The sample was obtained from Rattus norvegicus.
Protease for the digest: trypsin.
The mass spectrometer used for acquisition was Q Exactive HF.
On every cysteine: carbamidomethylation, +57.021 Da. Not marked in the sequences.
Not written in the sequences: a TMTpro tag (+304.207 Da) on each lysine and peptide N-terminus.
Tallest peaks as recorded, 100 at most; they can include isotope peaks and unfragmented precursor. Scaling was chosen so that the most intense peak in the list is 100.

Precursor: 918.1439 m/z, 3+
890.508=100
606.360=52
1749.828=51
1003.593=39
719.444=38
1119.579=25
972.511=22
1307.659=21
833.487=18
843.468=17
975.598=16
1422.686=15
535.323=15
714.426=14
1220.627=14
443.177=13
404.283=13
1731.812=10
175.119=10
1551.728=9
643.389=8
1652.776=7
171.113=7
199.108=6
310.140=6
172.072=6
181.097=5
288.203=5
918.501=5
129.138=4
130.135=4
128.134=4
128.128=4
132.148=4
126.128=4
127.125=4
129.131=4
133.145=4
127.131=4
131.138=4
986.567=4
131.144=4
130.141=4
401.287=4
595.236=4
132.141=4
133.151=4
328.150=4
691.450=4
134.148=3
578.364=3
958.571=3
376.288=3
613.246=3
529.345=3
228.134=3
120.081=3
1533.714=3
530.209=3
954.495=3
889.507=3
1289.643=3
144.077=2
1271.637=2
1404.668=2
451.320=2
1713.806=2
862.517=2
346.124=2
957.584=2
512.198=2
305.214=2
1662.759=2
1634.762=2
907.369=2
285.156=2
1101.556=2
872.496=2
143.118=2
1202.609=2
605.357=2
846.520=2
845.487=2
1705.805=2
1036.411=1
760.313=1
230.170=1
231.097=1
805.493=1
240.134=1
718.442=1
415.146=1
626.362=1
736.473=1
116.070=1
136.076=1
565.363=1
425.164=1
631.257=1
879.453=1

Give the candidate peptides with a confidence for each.
1) VMAINGIPTEDSTFEEANQLLR	secure, 99%

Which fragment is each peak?
120.081 -> imm. F | 126.128 -> tag reporter | 127.125 -> tag reporter | 127.131 -> tag reporter | 128.128 -> tag reporter | 128.134 -> tag reporter | 129.131 -> tag reporter | 129.138 -> tag reporter | 130.135 -> tag reporter | 130.141 -> tag reporter | 131.138 -> tag reporter | 131.144 -> tag reporter | 132.141 -> tag reporter | 132.148 -> tag reporter | 133.145 -> tag reporter | 133.151 -> tag reporter | 134.148 -> tag reporter | 143.118 -> internal GI-CO | 144.077 -> internal NG-CO | 171.113 -> internal GI | 172.072 -> internal NG | 175.119 -> y_1 | 181.097 -> internal PT-H2O | 199.108 -> internal PT | 228.134 -> internal IN | 231.097 -> internal TE | 285.156 -> internal ING | 288.203 -> y_2 | 305.214 -> tag ion | 310.140 -> internal PTE-H2O | 328.150 -> internal PTE | 346.124 -> internal TED | 376.288 -> a_1 | 401.287 -> y_3 | 404.283 -> b_1 | 443.177 -> internal PTED | 529.345 -> y_4 | 530.209 -> internal PTEDS | 535.323 -> b_2 | 578.364 -> a_3 | 606.360 -> b_3 | 626.362 -> y_5-NH3 | 631.257 -> internal PTEDST | 643.389 -> y_5 | 691.450 -> a_4 | 714.426 -> y_6 | 719.444 -> b_4 | 805.493 -> a_5 | 833.487 -> b_5 | 843.468 -> y_7 | 862.517 -> a_6 | 872.496 -> b_6-H2O | 890.508 -> b_6 | 954.495 -> y_8-H2O | 972.511 -> y_8 | 975.598 -> a_7 | 986.567 -> b_7-NH3 | 1003.593 -> b_7 | 1119.579 -> y_9 | 1202.609 -> y_10-H2O | 1220.627 -> y_10 | 1289.643 -> y_11-H2O | 1307.659 -> y_11 | 1404.668 -> y_12-H2O | 1422.686 -> y_12 | 1533.714 -> y_13-H2O | 1551.728 -> y_13 | 1634.762 -> y_14-H2O | 1652.776 -> y_14 | 1731.812 -> y_15-H2O | 1749.828 -> y_15